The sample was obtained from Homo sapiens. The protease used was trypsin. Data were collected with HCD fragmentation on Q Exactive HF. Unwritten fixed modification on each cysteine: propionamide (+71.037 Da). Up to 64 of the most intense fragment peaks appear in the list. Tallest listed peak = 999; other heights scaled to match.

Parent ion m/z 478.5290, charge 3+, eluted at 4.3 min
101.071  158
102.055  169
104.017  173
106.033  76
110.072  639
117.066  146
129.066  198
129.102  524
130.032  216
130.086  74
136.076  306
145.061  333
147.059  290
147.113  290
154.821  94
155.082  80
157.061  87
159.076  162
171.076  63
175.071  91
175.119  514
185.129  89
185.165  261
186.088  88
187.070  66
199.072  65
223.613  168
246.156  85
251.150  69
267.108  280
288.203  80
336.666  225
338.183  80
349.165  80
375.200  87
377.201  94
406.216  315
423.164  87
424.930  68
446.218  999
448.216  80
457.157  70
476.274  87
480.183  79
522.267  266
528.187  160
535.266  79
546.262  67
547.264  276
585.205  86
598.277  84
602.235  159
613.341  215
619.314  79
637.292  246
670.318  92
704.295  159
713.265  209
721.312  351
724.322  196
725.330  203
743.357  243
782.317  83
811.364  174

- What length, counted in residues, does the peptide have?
  The peptide has 11 residues.

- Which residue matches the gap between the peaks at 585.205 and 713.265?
  The gap equals 128.060 and corresponds to glutamine (Q), which has a residue mass of 128.059.

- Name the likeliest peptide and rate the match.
  HESCGQCTPCR [0.99]

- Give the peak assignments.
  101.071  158 [imm Q]
102.055  169 [imm E]
104.017  173 [n/a]
106.033  76 [n/a]
110.072  639 [imm H]
117.066  146 [n/a]
129.066  198 [n/a]
129.102  524 [n/a]
130.032  216 [n/a]
130.086  74 [n/a]
136.076  306 [n/a]
145.061  333 [n/a]
147.059  290 [n/a]
147.113  290 [n/a]
154.821  94 [n/a]
155.082  80 [n/a]
157.061  87 [n/a]
159.076  162 [n/a]
171.076  63 [n/a]
175.071  91 [n/a]
175.119  514 [y1+]
185.129  89 [n/a]
185.165  261 [n/a]
186.088  88 [n/a]
187.070  66 [n/a]
199.072  65 [n/a]
223.613  168 [y3++]
246.156  85 [n/a]
251.150  69 [n/a]
267.108  280 [b2+]
288.203  80 [n/a]
336.666  225 [n/a]
338.183  80 [n/a]
349.165  80 [y2+]
375.200  87 [n/a]
377.201  94 [n/a]
406.216  315 [n/a]
423.164  87 [n/a]
424.930  68 [n/a]
446.218  999 [y3+]
448.216  80 [n/a]
457.157  70 [n/a]
476.274  87 [n/a]
480.183  79 [n/a]
522.267  266 [n/a]
528.187  160 [b4+]
535.266  79 [n/a]
546.262  67 [n/a]
547.264  276 [y4+]
585.205  86 [b5+]
598.277  84 [n/a]
602.235  159 [n/a]
613.341  215 [n/a]
619.314  79 [n/a]
637.292  246 [n/a]
670.318  92 [n/a]
704.295  159 [n/a]
713.265  209 [b6+]
721.312  351 [y5+]
724.322  196 [n/a]
725.330  203 [n/a]
743.357  243 [n/a]
782.317  83 [n/a]
811.364  174 [n/a]

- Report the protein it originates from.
  NADH dehydrogenase [ubiquinone] flavoprotein 1, mitochondrial (NDUFV1, P49821), residues 376 to 386.

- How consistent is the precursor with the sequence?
  Theoretical m/z = 478.5288, thus error = +0.4 ppm.

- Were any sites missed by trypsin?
  No.